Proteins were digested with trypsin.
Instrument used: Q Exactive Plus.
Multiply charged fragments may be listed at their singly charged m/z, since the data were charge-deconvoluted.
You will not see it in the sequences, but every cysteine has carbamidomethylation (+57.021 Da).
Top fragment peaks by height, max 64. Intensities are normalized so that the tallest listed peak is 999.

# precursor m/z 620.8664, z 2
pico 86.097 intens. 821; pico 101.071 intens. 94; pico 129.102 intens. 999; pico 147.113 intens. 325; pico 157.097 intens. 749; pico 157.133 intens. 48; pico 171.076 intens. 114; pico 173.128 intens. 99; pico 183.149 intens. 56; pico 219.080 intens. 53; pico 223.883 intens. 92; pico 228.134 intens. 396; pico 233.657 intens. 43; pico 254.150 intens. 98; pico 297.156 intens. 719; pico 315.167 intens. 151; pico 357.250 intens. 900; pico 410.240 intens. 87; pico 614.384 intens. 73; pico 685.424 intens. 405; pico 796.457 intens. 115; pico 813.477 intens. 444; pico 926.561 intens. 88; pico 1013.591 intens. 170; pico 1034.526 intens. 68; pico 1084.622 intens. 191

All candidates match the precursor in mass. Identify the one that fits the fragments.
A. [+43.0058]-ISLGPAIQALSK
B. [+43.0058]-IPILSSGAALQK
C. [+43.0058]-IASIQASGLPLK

(C)
Count the b and y ions that match: 3 for A, 4 for B and 11 for C.

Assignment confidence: 0.90
Labelled peaks: 147.113 y1, 357.250 y3, 614.384 y6, 685.424 y7, 813.477 y8, 926.561 y9, 1013.591 y10, 1084.622 y11, 157.097 b1, 228.134 b2, 315.167 b3, 796.457 y8-NH3, 297.156 b3-H2O, 410.240 b4-H2O, 129.102 a1, 86.097 L/I immonium, 101.071 Q immonium